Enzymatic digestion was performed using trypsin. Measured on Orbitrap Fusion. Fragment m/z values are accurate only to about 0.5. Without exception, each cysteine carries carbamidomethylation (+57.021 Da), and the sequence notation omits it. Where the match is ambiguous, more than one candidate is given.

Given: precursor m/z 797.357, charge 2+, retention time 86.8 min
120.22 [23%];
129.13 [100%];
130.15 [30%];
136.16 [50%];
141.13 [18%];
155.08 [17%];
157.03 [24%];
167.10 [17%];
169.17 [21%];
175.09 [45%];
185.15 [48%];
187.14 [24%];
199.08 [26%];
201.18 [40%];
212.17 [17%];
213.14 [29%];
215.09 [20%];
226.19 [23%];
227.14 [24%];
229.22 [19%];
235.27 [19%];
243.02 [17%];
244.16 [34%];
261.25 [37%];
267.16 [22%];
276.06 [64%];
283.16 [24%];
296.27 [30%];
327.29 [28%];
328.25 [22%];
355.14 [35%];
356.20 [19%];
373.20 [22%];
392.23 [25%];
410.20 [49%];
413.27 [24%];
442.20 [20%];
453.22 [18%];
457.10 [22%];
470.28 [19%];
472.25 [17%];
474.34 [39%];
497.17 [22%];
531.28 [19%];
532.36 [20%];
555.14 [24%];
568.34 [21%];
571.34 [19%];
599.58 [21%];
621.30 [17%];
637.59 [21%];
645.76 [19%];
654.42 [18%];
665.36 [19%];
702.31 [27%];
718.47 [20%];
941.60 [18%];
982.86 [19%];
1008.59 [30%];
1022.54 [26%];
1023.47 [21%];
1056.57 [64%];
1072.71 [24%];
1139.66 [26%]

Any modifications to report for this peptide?
Yes, as follows: oxidation on M3.

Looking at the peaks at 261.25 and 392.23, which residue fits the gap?
It works out to 130.98, which fits methionine (M) (residue mass 131.04).

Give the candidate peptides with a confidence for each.
GAM(ox)FDPSAVFYMNK (near certain)

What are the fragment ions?
y2+ 261.25, y3+ 392.23, y5+ 702.31, y9+ 1056.57, b2+ 129.13, b3+ 276.06, y2-NH3+ 244.16, imm(F) 120.22, imm(Y) 136.16

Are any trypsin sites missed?
There are none.

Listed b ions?
b2 and b3.

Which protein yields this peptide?
Fructose-1,6-bisphosphatase (glpX, I7FJN7), residues 137 to 150.

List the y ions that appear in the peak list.
y2, y3, y5 and y9.